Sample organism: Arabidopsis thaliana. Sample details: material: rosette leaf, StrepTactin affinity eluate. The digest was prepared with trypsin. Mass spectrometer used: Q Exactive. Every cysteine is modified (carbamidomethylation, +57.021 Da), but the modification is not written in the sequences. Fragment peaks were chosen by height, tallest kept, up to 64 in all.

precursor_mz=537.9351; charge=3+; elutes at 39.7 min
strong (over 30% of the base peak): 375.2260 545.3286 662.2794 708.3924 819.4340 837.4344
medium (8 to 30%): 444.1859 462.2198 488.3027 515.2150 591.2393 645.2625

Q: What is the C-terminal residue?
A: The residue is lysine (K).

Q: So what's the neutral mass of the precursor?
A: Neutral mass = 3 × (m/z − 1.00728) = 1610.783 Da.

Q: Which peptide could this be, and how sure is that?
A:
#1 FNAEEAIEYGLIDK [99%]

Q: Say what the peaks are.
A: 375.23 y3 +IDK, 488.30 y4 +L, 545.33 y5 +G, 708.39 y6 +Y, 837.43 y7 +E, 591.24 b5, 662.28 b6 +A, 819.43 y7-H2O, 444.19 b4-H2O

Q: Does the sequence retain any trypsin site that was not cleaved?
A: Zero.

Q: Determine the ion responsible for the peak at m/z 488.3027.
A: You are looking at y4 at m/z 488.3027, which corresponds to the last 4 residues (LIDK), charge 1+.

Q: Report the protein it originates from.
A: ATP-dependent Clp protease proteolytic subunit-related protein 2, chloroplastic (CLPR2, Q9XJ36), residues 245 to 258; the same sequence is also encoded elsewhere (other genes: 2).